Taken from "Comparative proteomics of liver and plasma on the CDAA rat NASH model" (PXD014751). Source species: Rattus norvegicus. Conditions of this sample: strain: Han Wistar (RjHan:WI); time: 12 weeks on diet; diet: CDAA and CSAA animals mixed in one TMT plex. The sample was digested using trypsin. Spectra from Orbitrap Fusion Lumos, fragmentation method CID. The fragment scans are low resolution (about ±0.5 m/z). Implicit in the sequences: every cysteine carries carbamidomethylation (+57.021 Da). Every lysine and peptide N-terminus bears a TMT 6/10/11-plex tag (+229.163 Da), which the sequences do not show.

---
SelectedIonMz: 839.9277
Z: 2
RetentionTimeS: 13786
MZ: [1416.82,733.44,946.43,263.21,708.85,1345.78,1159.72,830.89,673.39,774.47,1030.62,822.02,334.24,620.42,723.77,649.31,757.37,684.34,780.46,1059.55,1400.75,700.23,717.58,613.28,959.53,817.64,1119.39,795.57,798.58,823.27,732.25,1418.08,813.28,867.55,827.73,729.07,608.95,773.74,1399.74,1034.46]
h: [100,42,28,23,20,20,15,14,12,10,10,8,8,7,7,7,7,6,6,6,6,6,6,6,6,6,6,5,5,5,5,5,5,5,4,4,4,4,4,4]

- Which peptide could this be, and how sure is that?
  YNILPEAEGEAPF
Certainty: high, 99%

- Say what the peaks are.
  y2 263.21; y3 334.24; b3 620.42; y6 649.31; b4 733.44; prec-H2O++ 830.89; y9 946.43; b6 959.53; b7 1030.62; y10 1059.55; b8 1159.72; b10 1345.78; b11-NH3 1399.74; b11 1416.82

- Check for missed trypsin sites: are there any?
  No missed sites.

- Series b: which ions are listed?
  b3, b4, b6, b7, b8, b10 and b11.

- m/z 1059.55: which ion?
  m/z 1059.55 = y10; the last 10 residues (LPEAEGEAPF), charge 1+.

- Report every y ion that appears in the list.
  y2, y3, y6, y9 and y10.